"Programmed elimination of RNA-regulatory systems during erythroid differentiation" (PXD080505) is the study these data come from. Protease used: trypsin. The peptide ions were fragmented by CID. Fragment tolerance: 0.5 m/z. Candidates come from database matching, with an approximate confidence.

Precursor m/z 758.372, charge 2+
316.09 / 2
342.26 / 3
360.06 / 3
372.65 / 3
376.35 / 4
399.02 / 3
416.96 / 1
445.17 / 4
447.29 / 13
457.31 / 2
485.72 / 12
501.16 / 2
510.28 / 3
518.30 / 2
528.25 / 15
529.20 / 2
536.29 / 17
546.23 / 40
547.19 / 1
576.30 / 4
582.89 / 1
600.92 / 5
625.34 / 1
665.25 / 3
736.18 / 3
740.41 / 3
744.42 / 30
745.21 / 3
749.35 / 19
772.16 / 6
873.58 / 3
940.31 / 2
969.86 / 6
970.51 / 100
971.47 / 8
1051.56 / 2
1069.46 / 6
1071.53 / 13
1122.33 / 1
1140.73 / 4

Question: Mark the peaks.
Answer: 316.09 -> b3 | 376.35 -> y1 | 445.17 -> b4 | 447.29 -> y2 | 485.72 -> y7(2+) | 518.30 -> a5 | 528.25 -> b5-H2O | 536.29 -> y8(2+) | 546.23 -> b5 | 547.19 -> b5 iso1 | 576.30 -> y3 | 600.92 -> y9(2+) | 625.34 -> b6-H2O | 665.25 -> y10(2+) | 744.42 -> y5 | 749.35 -> precursor-H2O(2+) | 772.16 -> b7 | 873.58 -> y6 | 940.31 -> b9 | 970.51 -> y7 | 971.47 -> y7 iso1 | 1069.46 -> b10 | 1071.53 -> y8

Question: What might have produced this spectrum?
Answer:
#1 DAEETPEPAEAK[+229.1629] | 0.99

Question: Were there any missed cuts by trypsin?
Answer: No missed sites.

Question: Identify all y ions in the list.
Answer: y1, y2, y3, y5, y6, y7, y8, y9 and y10.

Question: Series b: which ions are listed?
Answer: b3, b4, b5, b7, b9 and b10.